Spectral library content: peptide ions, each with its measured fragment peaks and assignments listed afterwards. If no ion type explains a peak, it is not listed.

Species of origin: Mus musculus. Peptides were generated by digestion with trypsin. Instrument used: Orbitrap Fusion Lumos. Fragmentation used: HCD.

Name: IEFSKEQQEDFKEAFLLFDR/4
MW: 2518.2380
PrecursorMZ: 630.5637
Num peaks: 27
175.118 29 y1+
215.138 84 a2+
216.133 14 internal SK
243.133 55 b2+
276.169 12 internal FK
290.144 9 y2+
437.212 56 y3+
492.243 13 internal EFSK
550.295 81 y4+
569.813 16 y9++
643.347 22 y10++
663.378 60 y5+
681.673 9 y16+++
710.683 12 y17+++
759.706 31 y18+++
802.720 16 y19+++
810.445 64 y6+
881.482 78 y7+
884.928 18 y14-NH3++
948.954 10 y15-H2O++
949.452 14 y15-NH3++
957.958 29 y15++
1010.523 100 y8+
1022.005 14 y16++
1065.520 12 y17++
1138.616 16 y9+
1285.687 9 y10+
Assignment confidence: 99%

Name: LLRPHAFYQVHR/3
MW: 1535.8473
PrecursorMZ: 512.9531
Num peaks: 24
136.075 60 Imm-Y
175.118 29 y1+
199.179 15 a2+
292.127 10 internal YQ
309.196 100 b5++
312.176 24 y2+
344.714 54 b6++
383.274 12 b3+
411.244 31 y3+
418.246 18 b7++
522.276 15 y4-NH3+
539.302 57 y4+
577.791 11 y9++
589.392 16 a5+
617.384 46 b5+
655.843 19 y10++
660.426 15 a6+
688.421 26 b6+
702.365 81 y5+
712.384 19 y11++
712.884 26 y11++ isotope
835.485 14 b7+
849.430 55 y6+
920.467 12 y7+
Assignment confidence: 99%

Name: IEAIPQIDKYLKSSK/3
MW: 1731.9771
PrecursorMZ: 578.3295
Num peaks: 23
201.086 6 internal EA
215.138 30 a2+
226.117 21 internal PQ
243.133 25 b2+
314.170 17 b3+
321.175 9 y3+
339.201 7 internal IPQ
449.270 4 y4+
454.228 7 internal PQID
596.832 4 y10-NH3++
605.343 4 y10++
644.864 13 y11-H2O++
653.869 100 y11++
710.410 6 y12++
725.415 5 y6+
745.929 6 y13++
746.430 8 y13++ isotope
801.445 5 y14-H2O++
810.449 7 y14++
853.509 8 y7+
968.536 12 y8+
1081.619 17 y9+
1306.730 25 y11+
Assignment confidence: 99%

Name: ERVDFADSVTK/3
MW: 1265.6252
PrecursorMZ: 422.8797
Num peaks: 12
120.080 42 Imm-F
129.101 26 y1-H2O+
130.085 11 y1-NH3+
147.112 14 y1+
230.149 9 y2-H2O+
248.159 35 y2+
434.259 12 y4+
482.233 24 b4-H2O+
500.244 100 b4+
549.285 26 y5+
620.322 12 y6+
647.311 38 b5+
Assignment confidence: 99%